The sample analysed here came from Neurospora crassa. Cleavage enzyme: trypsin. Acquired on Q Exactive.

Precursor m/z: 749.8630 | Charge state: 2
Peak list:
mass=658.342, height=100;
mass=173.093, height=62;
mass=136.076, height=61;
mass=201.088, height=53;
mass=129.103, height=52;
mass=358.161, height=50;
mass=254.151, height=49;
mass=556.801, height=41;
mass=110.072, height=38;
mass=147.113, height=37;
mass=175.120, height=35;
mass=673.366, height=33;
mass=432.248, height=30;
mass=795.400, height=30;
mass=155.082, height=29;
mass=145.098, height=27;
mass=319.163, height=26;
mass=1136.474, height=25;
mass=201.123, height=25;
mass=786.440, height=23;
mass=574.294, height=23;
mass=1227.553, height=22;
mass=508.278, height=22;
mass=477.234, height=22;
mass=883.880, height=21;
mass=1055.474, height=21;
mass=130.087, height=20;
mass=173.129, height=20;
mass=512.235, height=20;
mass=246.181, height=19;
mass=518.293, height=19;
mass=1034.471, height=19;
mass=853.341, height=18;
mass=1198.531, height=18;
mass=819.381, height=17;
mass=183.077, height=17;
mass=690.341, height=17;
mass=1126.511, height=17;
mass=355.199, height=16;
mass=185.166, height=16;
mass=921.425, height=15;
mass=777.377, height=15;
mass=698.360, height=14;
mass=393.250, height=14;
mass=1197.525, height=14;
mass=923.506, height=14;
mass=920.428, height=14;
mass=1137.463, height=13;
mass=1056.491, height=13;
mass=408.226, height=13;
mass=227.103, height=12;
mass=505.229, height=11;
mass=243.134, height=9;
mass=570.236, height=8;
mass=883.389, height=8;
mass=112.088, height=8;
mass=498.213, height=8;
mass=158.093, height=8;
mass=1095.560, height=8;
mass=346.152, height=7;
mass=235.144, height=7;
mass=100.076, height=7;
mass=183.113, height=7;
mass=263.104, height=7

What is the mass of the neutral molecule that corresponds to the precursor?
First m/z − 1.00728, then × 2: 1497.711 Da.

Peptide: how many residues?
14 amino acid residues.

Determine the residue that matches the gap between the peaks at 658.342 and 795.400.
The separation is 137.058, consistent with histidine (H) at residue mass 137.059.

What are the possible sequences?
ATVTAMEHPELGDK 0.99

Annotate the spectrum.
{"immonium H": 110.072, "y1-18": 129.103, "y1-17": 130.087, "a2": 145.098, "y1": 147.113, "b2-18": 155.082, "b2": 173.093, "b3-18": 254.151, "y3": 319.163, "b4-18": 355.199, "y4": 432.248, "int(PELGD)": 512.235, "y6": 658.342, "y7-18": 777.377, "y7": 795.400, "b9-18": 920.428, "b9-18 13C": 921.425, "y9": 1055.474, "y10": 1126.511, "y11": 1227.553}

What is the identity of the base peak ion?
At m/z 658.342: y6, corresponding to the last 6 residues (PELGDK), charge 1+.

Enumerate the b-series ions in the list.
b2.